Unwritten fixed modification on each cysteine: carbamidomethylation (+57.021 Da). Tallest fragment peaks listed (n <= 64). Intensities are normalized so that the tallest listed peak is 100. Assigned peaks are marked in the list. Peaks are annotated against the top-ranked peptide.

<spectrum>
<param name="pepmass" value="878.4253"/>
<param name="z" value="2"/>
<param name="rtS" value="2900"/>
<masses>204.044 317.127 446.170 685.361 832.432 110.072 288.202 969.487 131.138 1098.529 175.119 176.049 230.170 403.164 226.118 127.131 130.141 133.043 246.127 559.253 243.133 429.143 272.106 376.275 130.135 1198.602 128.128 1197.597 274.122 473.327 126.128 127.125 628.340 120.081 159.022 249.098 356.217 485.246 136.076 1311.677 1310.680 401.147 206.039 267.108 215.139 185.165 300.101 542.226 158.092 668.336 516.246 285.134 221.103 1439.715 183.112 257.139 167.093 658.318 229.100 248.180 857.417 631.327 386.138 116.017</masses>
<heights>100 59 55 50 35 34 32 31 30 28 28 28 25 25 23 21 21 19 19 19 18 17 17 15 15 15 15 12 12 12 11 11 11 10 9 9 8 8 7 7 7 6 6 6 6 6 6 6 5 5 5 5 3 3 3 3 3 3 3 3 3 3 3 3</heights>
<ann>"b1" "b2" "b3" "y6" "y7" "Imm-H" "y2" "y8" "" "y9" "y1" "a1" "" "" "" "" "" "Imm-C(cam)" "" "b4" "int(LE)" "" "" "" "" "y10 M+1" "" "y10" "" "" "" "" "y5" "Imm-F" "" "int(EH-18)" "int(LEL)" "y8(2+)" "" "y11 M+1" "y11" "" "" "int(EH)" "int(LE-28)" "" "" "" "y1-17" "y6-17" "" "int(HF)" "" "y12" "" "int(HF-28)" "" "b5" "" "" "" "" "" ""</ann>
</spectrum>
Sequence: (carb)-CLELVEHFGPNELR (near certain)
Mods: carbamylation on the N-terminus; Molecular formula: C76H118N22O24S; Monoisotopic mass: 1754.8410 Da; Explained intensity: 64%; Bond coverage: 11 of 13; Protein match: FAST kinase domain-containing protein 4 (TBRG4, Q969Z0); Position in protein: 246-259; Order not fixed by the main ion series: P10-E12

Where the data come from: Biological source: Homo sapiens. Sample details: strain: U1810; material: lung cancer cell line cells; time: 32 h after transfection; method: TMT-10plex, HiRIEF, Q Exactive. The digestion used trypsin. The method of fragmentation was HCD.